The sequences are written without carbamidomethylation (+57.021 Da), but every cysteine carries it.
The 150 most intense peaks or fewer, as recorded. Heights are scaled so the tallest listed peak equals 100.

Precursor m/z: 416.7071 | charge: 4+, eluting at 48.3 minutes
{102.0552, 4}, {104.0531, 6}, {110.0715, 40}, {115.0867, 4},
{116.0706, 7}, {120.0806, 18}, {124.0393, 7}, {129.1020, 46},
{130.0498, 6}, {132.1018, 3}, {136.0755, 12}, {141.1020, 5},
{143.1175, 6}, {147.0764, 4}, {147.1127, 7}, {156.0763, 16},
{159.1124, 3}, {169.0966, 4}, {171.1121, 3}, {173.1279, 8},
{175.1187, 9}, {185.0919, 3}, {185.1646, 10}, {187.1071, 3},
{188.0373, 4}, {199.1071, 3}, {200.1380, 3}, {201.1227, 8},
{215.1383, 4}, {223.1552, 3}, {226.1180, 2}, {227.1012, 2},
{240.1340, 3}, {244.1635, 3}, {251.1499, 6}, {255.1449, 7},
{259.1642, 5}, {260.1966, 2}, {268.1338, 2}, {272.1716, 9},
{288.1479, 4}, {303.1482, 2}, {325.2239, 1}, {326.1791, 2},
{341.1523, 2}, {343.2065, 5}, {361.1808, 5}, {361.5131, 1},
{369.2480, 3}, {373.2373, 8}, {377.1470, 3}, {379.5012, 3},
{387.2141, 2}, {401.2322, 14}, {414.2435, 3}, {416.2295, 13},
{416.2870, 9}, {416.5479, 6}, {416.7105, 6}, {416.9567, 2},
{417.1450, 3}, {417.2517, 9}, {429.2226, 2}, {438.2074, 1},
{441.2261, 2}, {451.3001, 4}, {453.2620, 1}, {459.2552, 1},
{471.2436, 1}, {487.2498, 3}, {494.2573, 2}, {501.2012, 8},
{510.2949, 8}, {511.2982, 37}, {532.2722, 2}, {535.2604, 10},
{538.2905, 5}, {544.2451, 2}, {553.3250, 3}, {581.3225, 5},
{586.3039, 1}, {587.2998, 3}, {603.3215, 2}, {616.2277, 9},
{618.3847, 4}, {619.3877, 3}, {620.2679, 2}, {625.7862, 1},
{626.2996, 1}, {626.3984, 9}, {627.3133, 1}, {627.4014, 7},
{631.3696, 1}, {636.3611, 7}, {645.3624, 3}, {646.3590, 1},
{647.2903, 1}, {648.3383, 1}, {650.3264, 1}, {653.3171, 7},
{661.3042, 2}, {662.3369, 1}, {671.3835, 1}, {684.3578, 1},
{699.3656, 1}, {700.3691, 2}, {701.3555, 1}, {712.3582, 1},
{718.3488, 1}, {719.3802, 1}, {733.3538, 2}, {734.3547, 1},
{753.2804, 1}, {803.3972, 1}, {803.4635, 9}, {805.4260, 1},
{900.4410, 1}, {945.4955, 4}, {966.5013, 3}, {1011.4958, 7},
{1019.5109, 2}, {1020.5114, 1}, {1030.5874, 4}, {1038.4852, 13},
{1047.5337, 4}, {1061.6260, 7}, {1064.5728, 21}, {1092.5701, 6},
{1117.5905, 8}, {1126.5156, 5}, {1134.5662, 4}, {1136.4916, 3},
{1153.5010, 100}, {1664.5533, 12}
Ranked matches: {"RMLHDNRDDPAAPR": "99%"}
Mods: none | Calculated mass: 1662.8009 Da | Precursor error: -0.9 ppm | Neutral mass: 1662.799 Da | Residues whose order the peaks leave open: R1-M2, N6-D8
Assigned peaks: 104.05 immonium M, 110.07 immonium H, 141.10 int. PA-CO, 169.10 int. PA, 175.12 y_1, 201.12 b_3++, 223.16 int. LH-CO, 240.13 int. PAA, 251.15 int. LH, 255.14 y_2-NH3, 272.17 y_2, 288.15 b_2, 326.18 y_3-NH3, 343.21 y_3, 373.24 a_3, 401.23 b_3, 414.24 y_4, 501.20 int. DNRD, 510.29 a_4, 511.30 y_5, 538.29 b_4, 625.79 b_10++, 653.32 b_5, 661.30 b_11++, 1011.50 y_9, 1038.49 b_8, 1126.52 y_10, 1136.49 b_9-NH3, 1153.50 b_9

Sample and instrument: The specimen is from Mus musculus. Proteolytic digestion was not part of the sample preparation. MS/MS acquired on Q Exactive.